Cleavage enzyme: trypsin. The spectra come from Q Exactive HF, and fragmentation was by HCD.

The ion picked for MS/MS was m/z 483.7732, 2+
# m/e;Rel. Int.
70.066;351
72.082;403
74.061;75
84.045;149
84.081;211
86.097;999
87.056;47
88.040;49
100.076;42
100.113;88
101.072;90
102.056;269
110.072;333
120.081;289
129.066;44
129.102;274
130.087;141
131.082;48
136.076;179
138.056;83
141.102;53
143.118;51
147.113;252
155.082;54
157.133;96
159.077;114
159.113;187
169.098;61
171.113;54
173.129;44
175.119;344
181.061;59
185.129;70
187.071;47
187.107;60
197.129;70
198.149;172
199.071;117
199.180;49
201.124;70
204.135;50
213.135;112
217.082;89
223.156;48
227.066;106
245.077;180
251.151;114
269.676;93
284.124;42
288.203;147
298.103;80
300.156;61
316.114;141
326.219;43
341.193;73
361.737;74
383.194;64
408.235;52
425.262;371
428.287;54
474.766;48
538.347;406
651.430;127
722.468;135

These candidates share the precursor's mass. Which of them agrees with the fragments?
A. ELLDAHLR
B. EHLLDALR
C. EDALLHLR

It's C: EDALLHLR.

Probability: 0.99
Annotation: 86.097 immonium L/I; 538.347 y4; 425.262 y3; 175.119 y1; 110.072 immonium H; 102.056 a1; 245.077 b2; 84.045 immonium E-H2O; 288.203 y2; 316.114 b3; 722.468 y6; 651.430 y5; 251.151 int LH; 159.077 int DA-CO; 227.066 b2-H2O; 157.133 int AL-CO; 269.676 y4++; 217.082 a2; 298.103 b3-H2O; 361.737 y6++; 185.129 int AL; 300.156 int DAL; 408.235 y3-NH3; 88.040 immonium D; 223.156 int LH-CO; 474.766 p-H2O++; 187.071 int DA; 326.219 y5++